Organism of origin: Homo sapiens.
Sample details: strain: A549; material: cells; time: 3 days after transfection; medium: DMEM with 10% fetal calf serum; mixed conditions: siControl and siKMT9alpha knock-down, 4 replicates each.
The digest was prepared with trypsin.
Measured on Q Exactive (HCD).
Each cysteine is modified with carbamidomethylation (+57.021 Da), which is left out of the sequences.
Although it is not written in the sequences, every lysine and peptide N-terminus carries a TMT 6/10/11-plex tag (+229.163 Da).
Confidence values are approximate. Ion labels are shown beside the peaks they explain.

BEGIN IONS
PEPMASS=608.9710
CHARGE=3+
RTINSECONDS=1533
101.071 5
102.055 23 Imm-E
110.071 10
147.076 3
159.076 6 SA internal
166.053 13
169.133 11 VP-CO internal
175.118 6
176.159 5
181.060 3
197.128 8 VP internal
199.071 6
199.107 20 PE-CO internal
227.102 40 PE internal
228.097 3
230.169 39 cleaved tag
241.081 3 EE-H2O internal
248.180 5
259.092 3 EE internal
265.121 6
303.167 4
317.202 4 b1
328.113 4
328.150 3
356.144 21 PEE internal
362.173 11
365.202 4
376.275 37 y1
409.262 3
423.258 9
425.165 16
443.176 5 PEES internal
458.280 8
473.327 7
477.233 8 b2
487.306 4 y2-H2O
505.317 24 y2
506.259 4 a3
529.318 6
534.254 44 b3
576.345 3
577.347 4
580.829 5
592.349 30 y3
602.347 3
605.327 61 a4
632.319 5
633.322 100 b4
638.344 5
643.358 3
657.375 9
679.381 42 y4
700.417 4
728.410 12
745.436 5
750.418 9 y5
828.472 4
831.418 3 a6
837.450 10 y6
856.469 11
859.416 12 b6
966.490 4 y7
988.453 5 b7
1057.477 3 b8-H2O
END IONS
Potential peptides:
- SCGVPEESASSEK (prob. 0.99)
Modified residues: only the fixed ones | Formula: C69[13C]8H127N17[15N]2O29S | Theoretical neutral mass: 1823.8977 Da | Precursor mass error: -3.6 ppm | Explained intensity: 73% | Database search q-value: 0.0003 | Taxon: Homo sapiens | Observed mass: 1823.891 Da